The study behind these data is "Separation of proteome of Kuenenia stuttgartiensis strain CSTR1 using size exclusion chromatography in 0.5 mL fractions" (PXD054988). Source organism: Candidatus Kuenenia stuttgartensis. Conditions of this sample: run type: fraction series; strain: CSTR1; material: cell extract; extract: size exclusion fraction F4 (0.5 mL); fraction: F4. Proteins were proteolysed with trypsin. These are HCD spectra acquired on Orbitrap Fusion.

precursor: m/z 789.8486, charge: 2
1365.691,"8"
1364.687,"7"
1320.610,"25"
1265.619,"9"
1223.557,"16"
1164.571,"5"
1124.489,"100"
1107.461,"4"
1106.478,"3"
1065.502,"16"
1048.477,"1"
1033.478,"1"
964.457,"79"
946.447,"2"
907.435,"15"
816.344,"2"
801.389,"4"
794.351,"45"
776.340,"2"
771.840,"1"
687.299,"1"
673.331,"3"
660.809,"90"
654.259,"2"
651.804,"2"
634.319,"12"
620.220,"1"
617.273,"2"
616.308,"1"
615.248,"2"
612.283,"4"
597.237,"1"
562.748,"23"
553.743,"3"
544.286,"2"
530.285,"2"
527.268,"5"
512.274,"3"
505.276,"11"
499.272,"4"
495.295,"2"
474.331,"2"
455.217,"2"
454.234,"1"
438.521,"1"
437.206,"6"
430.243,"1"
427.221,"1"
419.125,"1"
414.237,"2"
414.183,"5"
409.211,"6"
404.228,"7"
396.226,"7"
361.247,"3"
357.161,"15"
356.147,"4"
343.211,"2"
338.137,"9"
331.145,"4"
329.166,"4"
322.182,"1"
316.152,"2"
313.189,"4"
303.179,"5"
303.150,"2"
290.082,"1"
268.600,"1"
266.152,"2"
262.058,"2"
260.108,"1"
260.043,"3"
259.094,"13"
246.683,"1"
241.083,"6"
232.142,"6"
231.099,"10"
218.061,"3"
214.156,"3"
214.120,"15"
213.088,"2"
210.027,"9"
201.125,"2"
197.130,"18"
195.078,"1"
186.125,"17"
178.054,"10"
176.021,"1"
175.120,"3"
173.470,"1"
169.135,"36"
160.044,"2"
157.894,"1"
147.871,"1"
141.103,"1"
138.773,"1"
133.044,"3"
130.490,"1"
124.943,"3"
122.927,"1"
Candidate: EEPVC(+57.02)GLC(+57.02)ETTAGR (99%)
Modified residues: carbamidomethylation on C5 and carbamidomethylation on C8; Chemical formula: C62H103N19O25S2; Explained intensity: 76%; Taxon: Kuenenia stuttgartiensis; Measured neutral mass: 1577.683 Da
Assignments: {"immonium C(cam)": 133.044, "internal PV-CO": 169.135, "y1": 175.120, "internal PV": 197.130, "internal C(+57.02)G": 218.061, "a2": 231.099, "y2": 232.142, "b2-H2O": 241.083, "b2": 259.094, "internal VC(+57.02)": 260.108, "internal C(+57.02)E": 290.082, "y3": 303.179, "internal C(+57.02)GL": 331.145, "b3-H2O": 338.137, "b3": 356.147, "internal PVC(+57.02)": 357.161, "y4": 404.228, "internal PVC(+57.02)G": 414.183, "a4": 427.221, "b4-H2O": 437.206, "b4": 455.217, "y5": 505.276, "internal PVC(+57.02)GL": 527.268, "y10-H2O²⁺": 553.743, "y10²⁺": 562.748, "b5-H2O": 597.237, "y11²⁺": 612.283, "b5": 615.248, "y6-H2O": 616.308, "y6": 634.319, "y12-H2O²⁺": 651.804, "b6-H2O": 654.259, "y12²⁺": 660.809, "internal PVC(+57.02)GLC(+57.02)": 687.299, "y7-H2O": 776.340, "y7": 794.351, "y8": 907.435, "y9-H2O": 946.447, "y9": 964.457, "y10-H2O": 1106.478, "y10-NH3": 1107.461, "y10": 1124.489, "y11": 1223.557, "y12": 1320.610}